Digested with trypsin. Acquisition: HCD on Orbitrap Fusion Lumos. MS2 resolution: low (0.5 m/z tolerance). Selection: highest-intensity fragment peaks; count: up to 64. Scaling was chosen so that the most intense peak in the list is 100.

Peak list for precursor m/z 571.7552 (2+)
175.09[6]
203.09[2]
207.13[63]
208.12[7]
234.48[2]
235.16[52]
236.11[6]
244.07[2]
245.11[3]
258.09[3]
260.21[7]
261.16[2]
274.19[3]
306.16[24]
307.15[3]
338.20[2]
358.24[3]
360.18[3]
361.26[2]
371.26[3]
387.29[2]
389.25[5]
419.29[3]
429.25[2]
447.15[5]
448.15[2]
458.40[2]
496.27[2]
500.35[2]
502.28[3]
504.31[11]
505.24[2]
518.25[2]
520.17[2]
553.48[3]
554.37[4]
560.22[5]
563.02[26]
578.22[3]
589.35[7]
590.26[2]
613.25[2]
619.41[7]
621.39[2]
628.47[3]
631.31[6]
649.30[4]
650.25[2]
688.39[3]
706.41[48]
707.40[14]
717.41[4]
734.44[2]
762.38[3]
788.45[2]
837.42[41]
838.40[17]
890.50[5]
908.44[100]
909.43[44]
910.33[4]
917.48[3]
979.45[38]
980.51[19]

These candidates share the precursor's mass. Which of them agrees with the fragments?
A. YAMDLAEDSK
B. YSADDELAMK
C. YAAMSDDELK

The answer is C. How many b and y ions does each candidate match? 6 for A, 3 for B and 11 for C.

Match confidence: 99%
Identified fragments: 207.13 = a2+, 235.16 = b2+, 260.21 = y2+, 306.16 = b3+, 371.26 = y3-H2O+, 389.25 = y3+, 496.27 = a5+, 504.31 = y4+, 505.24 = y4+ isotope, 563.02 = p-H2O++, 619.41 = y5+, 688.39 = y6-H2O+, 706.41 = y6+, 707.40 = y6+ isotope, 837.42 = y7+, 838.40 = y7+ isotope, 890.50 = y8-H2O+, 908.44 = y8+, 909.43 = y8+ isotope, 979.45 = y9+, 980.51 = y9+ isotope